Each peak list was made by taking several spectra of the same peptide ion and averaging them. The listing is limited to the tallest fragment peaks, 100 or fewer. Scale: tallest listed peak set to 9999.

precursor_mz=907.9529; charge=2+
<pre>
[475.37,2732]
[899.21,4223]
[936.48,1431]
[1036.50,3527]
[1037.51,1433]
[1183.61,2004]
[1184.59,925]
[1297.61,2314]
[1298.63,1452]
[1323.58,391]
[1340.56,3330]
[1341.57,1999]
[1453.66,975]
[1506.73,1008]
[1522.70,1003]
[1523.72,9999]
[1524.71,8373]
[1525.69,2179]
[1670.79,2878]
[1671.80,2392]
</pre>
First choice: (+144.10)-FPENFTGC(+57.02)QDLAK(+144.10) (0.99)
Mods: an iTRAQ 4-plex tag on the N-terminus, carbamidomethylation on C8 and an iTRAQ 4-plex tag on K13 | Calculated mass: 1813.8913 Da | From protein: Photosystem I reaction center subunit N, chloroplastic (PSAN, P49107) | Residues: 128-140
Peak identities: y3+ 475.37, y8+ 1036.50, y9+ 1183.61, y10+ 1297.61, y12+ 1523.72, b10+ 1340.56, b11+ 1453.66, b10-NH3+ 1323.58, y12-NH3+ or b12-H2O+ 1506.73, precursor-H2O++ 899.21, y8+ isotope 1037.51, y9+ isotope 1184.59, y10+ isotope 1298.63, b10+ isotope 1341.57

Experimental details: Sampled organism(s): Arabidopsis thaliana. Fragmentation | CID. Fragment m/z values are accurate only to about 0.5.